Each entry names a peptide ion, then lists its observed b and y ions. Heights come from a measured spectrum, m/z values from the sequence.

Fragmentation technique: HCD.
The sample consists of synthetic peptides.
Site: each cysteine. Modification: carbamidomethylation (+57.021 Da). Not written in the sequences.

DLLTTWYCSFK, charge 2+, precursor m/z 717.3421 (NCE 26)
| 147.113 | 100 | y1
| 229.118 | 920 | b2
| 294.181 | 50 | y2
| 342.202 | 370 | b3
| 381.213 | 100 | y3
| 443.250 | 200 | b4
| 541.244 | 190 | y4
| 544.298 | 20 | b5
| 546.745 | 40 | y8++
| 603.287 | 90 | y9++
| 704.307 | 390 | y5
| 890.387 | 500 | y6
| 991.434 | 720 | y7
| 1092.482 | 1000 | y8
| 1205.566 | 230 | y9

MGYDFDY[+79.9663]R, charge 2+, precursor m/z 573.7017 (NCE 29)
| 175.119 | 60 | y1
| 189.069 | 230 | b2
| 352.133 | 120 | b3
| 418.149 | 430 | y2
| 467.159 | 110 | b4
| 479.671 | 90 | y6++
| 508.181 | 20 | y7++
| 533.176 | 290 | y3
| 680.244 | 720 | y4
| 729.255 | 20 | b6
| 795.271 | 980 | y5
| 958.334 | 370 | y6
| 1015.356 | 1000 | y7

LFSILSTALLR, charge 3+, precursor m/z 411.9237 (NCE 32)
| 175.119 | 795 | y1
| 261.160 | 333 | b2
| 288.203 | 718 | y2
| 348.192 | 231 | b3
| 401.287 | 872 | y3
| 472.324 | 1000 | y4
| 573.372 | 128 | y5
| 660.404 | 282 | y6
| 661.392 | 103 | b6
| 773.488 | 744 | y7

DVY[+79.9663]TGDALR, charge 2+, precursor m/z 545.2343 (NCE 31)
| 175.119 | 210 | y1
| 215.103 | 240 | b2
| 288.203 | 50 | y2
| 359.240 | 200 | y3
| 458.132 | 120 | b3
| 474.267 | 60 | y4
| 487.721 | 60 | y8++
| 531.289 | 270 | y5
| 632.336 | 550 | y6
| 875.366 | 1000 | y7

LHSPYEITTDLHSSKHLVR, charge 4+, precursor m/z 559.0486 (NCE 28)
| 175.119 | 40 | y1
| 251.150 | 260 | b2
| 262.669 | 60 | y4++
| 274.187 | 20 | y2
| 338.182 | 130 | b3
| 359.549 | 50 | y9+++
| 364.174 | 50 | b6++
| 387.271 | 40 | y3
| 413.748 | 20 | y7++
| 420.716 | 30 | b7++
| 431.574 | 60 | y11+++
| 435.235 | 20 | b4
| 465.256 | 150 | y12+++
| 471.240 | 40 | b8++
| 482.278 | 130 | y8++
| 502.951 | 60 | y13+++
| 524.330 | 60 | y4
| 538.820 | 150 | y9++
| 596.333 | 200 | y10++
| 598.298 | 120 | b5
| 600.320 | 20 | y15+++
| 632.671 | 100 | y16+++
| 646.857 | 550 | y11++
| 661.681 | 160 | y17+++
| 697.381 | 1000 | y12++
| 727.341 | 400 | b6
| 739.457 | 30 | y6
| 753.923 | 280 | y13++
| 818.444 | 120 | y14++
| 826.489 | 90 | y7
| 840.425 | 100 | b7
| 899.976 | 50 | y15++
| 963.548 | 30 | y8

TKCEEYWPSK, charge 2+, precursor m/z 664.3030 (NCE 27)
| 147.113 | 80 | y1
| 230.150 | 470 | b2
| 234.145 | 90 | y2
| 331.198 | 810 | y3
| 390.181 | 130 | b3
| 517.277 | 170 | y4
| 519.223 | 40 | b4
| 549.732 | 60 | y8++
| 613.779 | 240 | y9++
| 648.266 | 70 | b5
| 680.340 | 120 | y5
| 809.383 | 100 | y6
| 811.329 | 100 | b6
| 938.425 | 230 | y7
| 997.408 | 350 | b7
| 1094.461 | 30 | b8
| 1098.456 | 1000 | y8
| 1181.493 | 30 | b9

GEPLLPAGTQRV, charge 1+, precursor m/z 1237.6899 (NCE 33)
| 274.187 | 37 | y2
| 284.124 | 73 | b3
| 397.208 | 98 | b4
| 402.246 | 49 | y3
| 510.292 | 85 | b5
| 560.315 | 61 | y5
| 728.405 | 146 | y7
| 841.489 | 49 | y8
| 1051.626 | 1000 | y10
| 1120.611 | 98 | b11

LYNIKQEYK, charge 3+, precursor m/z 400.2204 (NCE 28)
| 147.113 | 630 | y1
| 277.155 | 70 | b2
| 310.176 | 330 | y2
| 348.190 | 50 | y5++
| 404.732 | 130 | y6++
| 439.219 | 70 | y3
| 461.753 | 400 | y7++
| 543.285 | 1000 | y8++
| 567.277 | 200 | y4
| 695.372 | 490 | y5
| 808.456 | 240 | y6

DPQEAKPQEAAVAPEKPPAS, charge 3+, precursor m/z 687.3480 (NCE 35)
| 106.050 | 20 | y1
| 213.087 | 60 | b2
| 274.140 | 70 | y3
| 341.146 | 60 | b3
| 363.195 | 300 | y7++
| 371.193 | 1000 | y4
| 398.714 | 30 | y8++
| 470.188 | 110 | b4
| 499.287 | 100 | y5
| 512.241 | 60 | b9++
| 541.225 | 120 | b5
| 547.759 | 180 | b10++
| 583.278 | 120 | b11++
| 628.330 | 40 | y6
| 632.812 | 20 | b12++
| 669.320 | 30 | b6
| 696.362 | 40 | y14++
| 725.383 | 300 | y7
| 760.409 | 10 | y15++
| 796.420 | 120 | y8
| 895.488 | 20 | y9
| 924.479 | 10 | y18++
| 1023.474 | 20 | b9
| 1094.511 | 20 | b10
| 1165.548 | 60 | b11

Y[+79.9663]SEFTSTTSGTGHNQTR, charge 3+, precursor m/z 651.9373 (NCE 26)
| 175.119 | 10 | y1
| 276.167 | 10 | y2
| 331.069 | 370 | b2
| 460.112 | 100 | b3
| 479.228 | 70 | y9++
| 518.268 | 10 | y4
| 529.752 | 130 | y10++
| 580.276 | 180 | y11++
| 607.180 | 60 | b4
| 623.792 | 570 | y12++
| 674.316 | 1000 | y13++
| 708.228 | 40 | b5
| 712.349 | 40 | y6
| 747.850 | 990 | y14++
| 812.372 | 380 | y15++
| 813.396 | 20 | y7
| 855.888 | 140 | y16++
| 870.418 | 50 | y8
| 957.450 | 50 | y9

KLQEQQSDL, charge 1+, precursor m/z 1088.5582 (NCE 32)
| 242.186 | 100 | b2
| 370.245 | 610 | b3
| 499.287 | 530 | b4
| 590.278 | 180 | y5
| 627.346 | 570 | b5
| 755.405 | 700 | b6
| 842.437 | 290 | b7
| 957.464 | 1000 | b8

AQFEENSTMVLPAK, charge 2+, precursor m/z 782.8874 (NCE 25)
| 147.113 | 90 | y1
| 200.103 | 750 | b2
| 218.150 | 40 | y2
| 315.203 | 1000 | y3
| 347.171 | 190 | b3
| 428.287 | 450 | y4
| 476.214 | 100 | b4
| 527.355 | 70 | y5
| 545.284 | 40 | y10++
| 605.257 | 40 | b5
| 658.396 | 50 | y6
| 683.340 | 150 | y12++
| 719.299 | 20 | b6
| 747.369 | 80 | y13++
| 759.443 | 120 | y7
| 806.332 | 40 | b7
| 846.475 | 150 | y8
| 907.379 | 20 | b8
| 960.518 | 310 | y9
| 1038.420 | 60 | b9
| 1089.561 | 390 | y10
| 1137.488 | 80 | b10
| 1218.604 | 330 | y11
| 1250.572 | 90 | b11
| 1365.672 | 630 | y12
| 1418.662 | 20 | b13